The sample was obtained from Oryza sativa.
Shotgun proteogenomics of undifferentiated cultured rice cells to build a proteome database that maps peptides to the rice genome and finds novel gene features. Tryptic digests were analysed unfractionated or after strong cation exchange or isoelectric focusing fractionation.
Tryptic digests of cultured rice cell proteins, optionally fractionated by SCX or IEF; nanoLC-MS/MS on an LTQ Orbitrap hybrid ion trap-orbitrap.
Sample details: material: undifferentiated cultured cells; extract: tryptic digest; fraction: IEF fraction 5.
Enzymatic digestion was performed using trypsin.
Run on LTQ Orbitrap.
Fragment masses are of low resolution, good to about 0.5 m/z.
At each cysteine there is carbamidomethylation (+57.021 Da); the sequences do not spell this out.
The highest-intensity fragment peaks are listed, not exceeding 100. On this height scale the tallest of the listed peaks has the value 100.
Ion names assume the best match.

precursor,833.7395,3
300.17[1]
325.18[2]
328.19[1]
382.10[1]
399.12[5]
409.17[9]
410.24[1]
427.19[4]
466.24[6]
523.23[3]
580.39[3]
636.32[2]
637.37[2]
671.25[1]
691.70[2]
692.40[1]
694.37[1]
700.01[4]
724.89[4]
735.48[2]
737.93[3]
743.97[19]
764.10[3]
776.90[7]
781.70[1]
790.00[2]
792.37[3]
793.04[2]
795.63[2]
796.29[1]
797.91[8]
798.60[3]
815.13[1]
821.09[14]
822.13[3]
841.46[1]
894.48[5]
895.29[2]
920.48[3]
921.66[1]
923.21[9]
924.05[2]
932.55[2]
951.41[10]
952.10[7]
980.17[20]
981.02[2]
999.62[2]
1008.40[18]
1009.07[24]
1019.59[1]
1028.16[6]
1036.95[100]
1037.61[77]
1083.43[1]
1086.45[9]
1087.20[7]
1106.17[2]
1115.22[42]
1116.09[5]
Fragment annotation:
636.32: y8
920.48: y12
700.01: y18++
764.10: y20++
792.37: y21++
821.09: y22++
894.48: y23++
923.21: y24++
951.41: y25++
980.17: y26++
1008.40: y27++
1036.95: y28++
1086.45: y29++
1115.22: y30++
743.97: y30+++
776.90: y31+++
427.19: b6
409.17: b6-H2O
466.24: b7-H2O
523.23: b8-H2O
410.24: b6-H2O iso1
921.66: y12 iso1
Sequences that fit:
#1 GGGVGVGGGGGFGGGAGGGLGHGGGIGGGFGGGK | low, 45%
#2 GGGVGVGGGGGFGGGAGGGLGHGGGLGGGFGGGK | low, 45%
The sequence fits with Ile and with Leu.
Precursor neutral mass: 2498.197 Da